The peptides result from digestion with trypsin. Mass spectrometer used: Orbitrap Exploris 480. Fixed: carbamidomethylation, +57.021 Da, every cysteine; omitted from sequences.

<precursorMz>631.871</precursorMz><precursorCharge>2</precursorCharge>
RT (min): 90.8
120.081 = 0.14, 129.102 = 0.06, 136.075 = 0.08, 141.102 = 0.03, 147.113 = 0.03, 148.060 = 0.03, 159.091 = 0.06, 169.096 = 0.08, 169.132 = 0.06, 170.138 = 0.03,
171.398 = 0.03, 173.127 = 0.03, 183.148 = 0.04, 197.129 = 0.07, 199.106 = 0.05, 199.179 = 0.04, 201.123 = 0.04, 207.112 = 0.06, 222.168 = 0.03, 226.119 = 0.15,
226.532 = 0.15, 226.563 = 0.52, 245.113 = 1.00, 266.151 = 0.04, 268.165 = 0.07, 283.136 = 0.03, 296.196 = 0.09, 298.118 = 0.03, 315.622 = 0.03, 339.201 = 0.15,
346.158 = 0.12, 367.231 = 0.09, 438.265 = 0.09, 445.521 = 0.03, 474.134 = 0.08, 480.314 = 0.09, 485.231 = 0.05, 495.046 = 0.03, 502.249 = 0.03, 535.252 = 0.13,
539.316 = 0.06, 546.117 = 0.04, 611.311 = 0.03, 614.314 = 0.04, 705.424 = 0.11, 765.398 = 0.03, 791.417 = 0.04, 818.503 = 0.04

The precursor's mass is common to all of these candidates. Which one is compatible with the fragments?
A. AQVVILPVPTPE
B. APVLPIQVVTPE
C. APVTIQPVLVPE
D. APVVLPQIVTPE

Answer: D, APVVLPQIVTPE.

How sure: secure
Assignments:
141.102  a2
148.060  y1
169.096  b2
245.113  y2
268.165  b3
296.196  int PVV
339.201  int LPQ
346.158  y3
367.231  b4
438.265  int VLPQ
480.314  b5
539.316  int PQIVT
705.424  b7
818.503  b8